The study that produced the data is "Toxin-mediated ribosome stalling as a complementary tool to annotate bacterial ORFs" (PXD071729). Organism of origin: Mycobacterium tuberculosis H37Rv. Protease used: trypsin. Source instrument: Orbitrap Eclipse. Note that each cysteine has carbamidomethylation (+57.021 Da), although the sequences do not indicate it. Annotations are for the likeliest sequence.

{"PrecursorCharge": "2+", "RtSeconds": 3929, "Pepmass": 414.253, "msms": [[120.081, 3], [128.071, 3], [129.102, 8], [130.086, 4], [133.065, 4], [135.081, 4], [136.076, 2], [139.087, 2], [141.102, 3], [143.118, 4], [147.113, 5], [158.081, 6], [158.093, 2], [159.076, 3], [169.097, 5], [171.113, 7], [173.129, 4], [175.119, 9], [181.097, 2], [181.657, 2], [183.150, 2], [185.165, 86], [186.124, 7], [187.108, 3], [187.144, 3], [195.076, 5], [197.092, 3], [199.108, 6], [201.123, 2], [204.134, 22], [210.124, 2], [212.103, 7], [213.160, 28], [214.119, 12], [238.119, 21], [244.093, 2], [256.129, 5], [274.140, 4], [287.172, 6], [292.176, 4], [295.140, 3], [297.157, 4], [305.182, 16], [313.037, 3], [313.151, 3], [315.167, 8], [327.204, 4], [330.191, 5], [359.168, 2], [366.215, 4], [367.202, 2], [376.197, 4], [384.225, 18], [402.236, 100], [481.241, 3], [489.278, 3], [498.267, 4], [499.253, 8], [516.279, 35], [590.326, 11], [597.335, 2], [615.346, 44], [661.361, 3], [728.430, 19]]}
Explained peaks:
ion	m/z
y(1)	147.113
y(2)	204.134
y(3)	305.182
y(4)	402.236
y(5)	516.279
y(6)	615.346
y(7)	728.430
b(2)	213.160
y(1)-H2O	129.102
y(1)-NH3	130.086
y(2)-H2O	186.124
y(2)-NH3	187.108
y(3)-H2O	287.172
y(4)-H2O	384.225
y(5)-H2O	498.267
y(5)-NH3	499.253
y(6)-H2O	597.335
a(2)	185.165
internal TG	159.076
internal PT-CO	171.113
internal PT-H2O	181.097
internal PT	199.108
internal NP	212.103
internal VN	214.119
internal PTG-H2O	238.119
internal PTG	256.129
internal NPT-H2O	295.140
internal NPT	313.151
internal LVN	327.204
Best hit: VLVNPTGK
Confidence: 99%
PTMs: none | Calculated mass: 826.4913 Da | Share of listed intensity explained: 79% | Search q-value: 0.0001 | Protein match: S-adenosylmethionine synthase (metK, P9WGV1) | Protein's organism: Mycobacterium tuberculosis | Neutral mass: 826.491 Da